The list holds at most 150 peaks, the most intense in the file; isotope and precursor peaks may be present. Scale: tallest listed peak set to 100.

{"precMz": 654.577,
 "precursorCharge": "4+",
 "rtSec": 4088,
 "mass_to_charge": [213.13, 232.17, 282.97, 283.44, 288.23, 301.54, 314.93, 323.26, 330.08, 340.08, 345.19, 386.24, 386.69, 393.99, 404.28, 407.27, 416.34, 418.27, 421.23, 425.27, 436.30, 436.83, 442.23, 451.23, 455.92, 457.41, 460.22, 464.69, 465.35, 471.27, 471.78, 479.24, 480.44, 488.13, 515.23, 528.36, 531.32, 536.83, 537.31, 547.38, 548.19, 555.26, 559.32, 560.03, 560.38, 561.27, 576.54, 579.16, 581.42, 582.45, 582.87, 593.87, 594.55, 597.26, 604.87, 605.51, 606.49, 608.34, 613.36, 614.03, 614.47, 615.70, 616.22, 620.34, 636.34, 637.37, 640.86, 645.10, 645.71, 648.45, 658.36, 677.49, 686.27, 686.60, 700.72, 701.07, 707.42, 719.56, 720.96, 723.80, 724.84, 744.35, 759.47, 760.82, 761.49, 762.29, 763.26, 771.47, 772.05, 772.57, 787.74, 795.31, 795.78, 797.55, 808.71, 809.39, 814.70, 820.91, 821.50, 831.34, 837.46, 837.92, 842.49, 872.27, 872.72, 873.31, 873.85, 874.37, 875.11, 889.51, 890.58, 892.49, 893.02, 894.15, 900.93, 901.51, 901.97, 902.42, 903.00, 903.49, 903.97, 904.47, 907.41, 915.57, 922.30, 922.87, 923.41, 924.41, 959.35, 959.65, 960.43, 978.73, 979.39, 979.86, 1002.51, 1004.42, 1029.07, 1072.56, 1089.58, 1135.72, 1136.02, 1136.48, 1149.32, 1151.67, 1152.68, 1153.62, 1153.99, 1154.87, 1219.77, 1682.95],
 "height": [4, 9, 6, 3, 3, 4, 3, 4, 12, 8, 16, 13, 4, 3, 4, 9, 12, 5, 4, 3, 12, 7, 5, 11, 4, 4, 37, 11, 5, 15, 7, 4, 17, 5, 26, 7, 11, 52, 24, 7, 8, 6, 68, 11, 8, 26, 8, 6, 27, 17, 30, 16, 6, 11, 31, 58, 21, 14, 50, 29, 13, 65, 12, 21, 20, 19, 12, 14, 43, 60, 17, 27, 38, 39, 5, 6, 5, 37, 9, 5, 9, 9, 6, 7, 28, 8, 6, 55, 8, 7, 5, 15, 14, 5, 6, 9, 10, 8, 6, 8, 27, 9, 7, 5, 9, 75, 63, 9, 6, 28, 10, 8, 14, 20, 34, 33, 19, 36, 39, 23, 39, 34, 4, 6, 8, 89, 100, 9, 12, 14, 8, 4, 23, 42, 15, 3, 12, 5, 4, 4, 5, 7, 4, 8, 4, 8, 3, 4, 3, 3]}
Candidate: [TMTpro]-HSGDNLTGEGGGDDEVIVVDLGR
Certainty: 0.99
Competing matches: none close
Modified residues: a TMTpro tag on the N-terminus; Molecular formula: C102[13C]7H176N30[15N]2O42; Monoisotopic mass: 2614.2795 Da; Explained intensity: 24%; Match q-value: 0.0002; Observed mass: 2614.279 Da
Ion assignments: 232.17 is y2+, 345.19 is y3+, 460.22 is y4+, 559.32 is y5+, 658.36 is y6+, 771.47 is y7+, 386.24 is y7++, 615.70 is y11++, 900.93 is y18++, 464.69 is b6++, 515.23 is b7++, 608.34 is b9++, 873.31 is b15++, 923.41 is b16++, 979.86 is b17++, 1029.07 is b18++, 1136.02 is b20++

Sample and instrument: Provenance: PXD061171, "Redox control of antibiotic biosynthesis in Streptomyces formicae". Source organism: Streptomyces formicae. The sample: material: whole-cell biomass; medium: SFM agar; time: 5 days growth. Peptides were produced with trypsin as the protease. Spectra were acquired by CID fragmentation; the instrument was Orbitrap Eclipse. MS2 resolution: low (0.5 m/z tolerance).